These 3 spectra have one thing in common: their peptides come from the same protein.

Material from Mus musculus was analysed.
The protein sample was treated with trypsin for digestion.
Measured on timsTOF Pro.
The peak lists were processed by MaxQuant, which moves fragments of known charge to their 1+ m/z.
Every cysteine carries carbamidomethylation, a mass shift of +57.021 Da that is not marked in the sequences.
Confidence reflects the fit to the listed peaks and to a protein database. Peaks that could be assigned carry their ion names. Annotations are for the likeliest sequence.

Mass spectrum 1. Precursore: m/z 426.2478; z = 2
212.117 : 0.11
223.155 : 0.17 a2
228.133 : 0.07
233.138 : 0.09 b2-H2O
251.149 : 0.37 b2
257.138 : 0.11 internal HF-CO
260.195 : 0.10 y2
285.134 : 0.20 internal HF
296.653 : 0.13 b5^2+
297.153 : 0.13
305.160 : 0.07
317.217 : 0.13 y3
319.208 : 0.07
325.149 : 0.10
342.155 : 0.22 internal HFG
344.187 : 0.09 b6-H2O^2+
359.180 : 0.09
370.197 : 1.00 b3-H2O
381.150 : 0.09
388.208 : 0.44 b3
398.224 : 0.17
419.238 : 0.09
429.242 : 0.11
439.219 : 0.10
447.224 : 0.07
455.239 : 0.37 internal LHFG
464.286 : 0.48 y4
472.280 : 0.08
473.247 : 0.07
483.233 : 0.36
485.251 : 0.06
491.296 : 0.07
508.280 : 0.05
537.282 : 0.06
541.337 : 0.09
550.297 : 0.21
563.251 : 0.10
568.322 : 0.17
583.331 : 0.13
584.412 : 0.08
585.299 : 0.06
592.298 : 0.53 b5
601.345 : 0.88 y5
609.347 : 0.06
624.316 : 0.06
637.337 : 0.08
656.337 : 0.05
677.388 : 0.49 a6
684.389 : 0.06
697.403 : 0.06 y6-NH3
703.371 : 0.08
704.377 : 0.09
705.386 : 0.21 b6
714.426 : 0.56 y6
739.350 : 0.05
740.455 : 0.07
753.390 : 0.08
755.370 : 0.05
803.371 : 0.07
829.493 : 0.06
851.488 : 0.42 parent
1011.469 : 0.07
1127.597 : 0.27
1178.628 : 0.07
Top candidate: HLHFGLK (prob. 99%)

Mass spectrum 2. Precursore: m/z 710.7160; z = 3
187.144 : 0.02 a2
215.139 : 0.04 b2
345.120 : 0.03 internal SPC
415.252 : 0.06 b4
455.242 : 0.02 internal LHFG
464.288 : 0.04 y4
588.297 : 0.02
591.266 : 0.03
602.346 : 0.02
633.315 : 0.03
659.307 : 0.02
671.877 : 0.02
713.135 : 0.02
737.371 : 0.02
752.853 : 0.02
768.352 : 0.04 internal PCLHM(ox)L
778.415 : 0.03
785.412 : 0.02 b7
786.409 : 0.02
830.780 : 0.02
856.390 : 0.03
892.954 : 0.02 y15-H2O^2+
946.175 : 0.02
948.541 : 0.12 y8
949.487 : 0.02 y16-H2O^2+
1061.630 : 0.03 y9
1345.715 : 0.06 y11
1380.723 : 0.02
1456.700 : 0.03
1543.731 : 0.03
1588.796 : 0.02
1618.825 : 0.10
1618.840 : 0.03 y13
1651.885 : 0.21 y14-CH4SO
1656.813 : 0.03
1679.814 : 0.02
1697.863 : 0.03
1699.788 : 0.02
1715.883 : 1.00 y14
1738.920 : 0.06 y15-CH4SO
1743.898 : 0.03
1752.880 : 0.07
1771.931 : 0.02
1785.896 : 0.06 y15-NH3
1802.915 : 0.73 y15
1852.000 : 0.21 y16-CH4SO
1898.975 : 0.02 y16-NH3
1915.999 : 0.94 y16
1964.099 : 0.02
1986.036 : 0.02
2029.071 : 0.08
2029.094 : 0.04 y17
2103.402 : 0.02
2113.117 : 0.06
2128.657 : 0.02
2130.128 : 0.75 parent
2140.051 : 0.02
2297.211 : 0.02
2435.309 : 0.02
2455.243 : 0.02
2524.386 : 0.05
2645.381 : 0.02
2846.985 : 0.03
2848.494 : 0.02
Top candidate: TLLSPCLHM(ox)LPHLHFGLK (prob. 98%)

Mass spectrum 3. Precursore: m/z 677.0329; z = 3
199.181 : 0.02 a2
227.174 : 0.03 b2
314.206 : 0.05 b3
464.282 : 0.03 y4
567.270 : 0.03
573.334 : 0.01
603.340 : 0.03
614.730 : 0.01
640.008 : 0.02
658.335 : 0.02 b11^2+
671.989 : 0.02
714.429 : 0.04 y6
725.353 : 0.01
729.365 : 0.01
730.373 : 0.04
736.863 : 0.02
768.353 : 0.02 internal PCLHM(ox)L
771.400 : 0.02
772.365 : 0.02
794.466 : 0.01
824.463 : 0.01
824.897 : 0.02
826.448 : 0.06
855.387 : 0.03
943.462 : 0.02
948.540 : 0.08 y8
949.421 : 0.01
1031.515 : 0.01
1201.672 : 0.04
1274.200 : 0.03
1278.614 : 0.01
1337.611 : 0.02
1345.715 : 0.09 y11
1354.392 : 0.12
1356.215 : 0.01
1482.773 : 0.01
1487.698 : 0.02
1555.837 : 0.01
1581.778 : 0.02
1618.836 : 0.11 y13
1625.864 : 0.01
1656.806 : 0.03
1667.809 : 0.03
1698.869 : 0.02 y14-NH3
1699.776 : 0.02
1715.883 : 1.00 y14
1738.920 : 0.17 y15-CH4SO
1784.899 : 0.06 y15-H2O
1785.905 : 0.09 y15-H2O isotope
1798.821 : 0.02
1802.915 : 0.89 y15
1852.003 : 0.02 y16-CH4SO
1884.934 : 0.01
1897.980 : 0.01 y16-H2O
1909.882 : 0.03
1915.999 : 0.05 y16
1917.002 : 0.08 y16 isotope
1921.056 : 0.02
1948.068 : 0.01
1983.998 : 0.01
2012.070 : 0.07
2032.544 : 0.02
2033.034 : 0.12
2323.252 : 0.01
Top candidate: LLSPCLHM(ox)LPHLHFGLK (prob. 98%)

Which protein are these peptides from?
Lysine--tRNA ligase (Kars1, Q99MN1).

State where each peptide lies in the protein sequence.
TLLSPCLHMLPHLHFGLK (202-219), LLSPCLHMLPHLHFGLK (203-219), HLHFGLK (213-219).

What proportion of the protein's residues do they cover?
Coverage: 18 of 595 residues, 3%.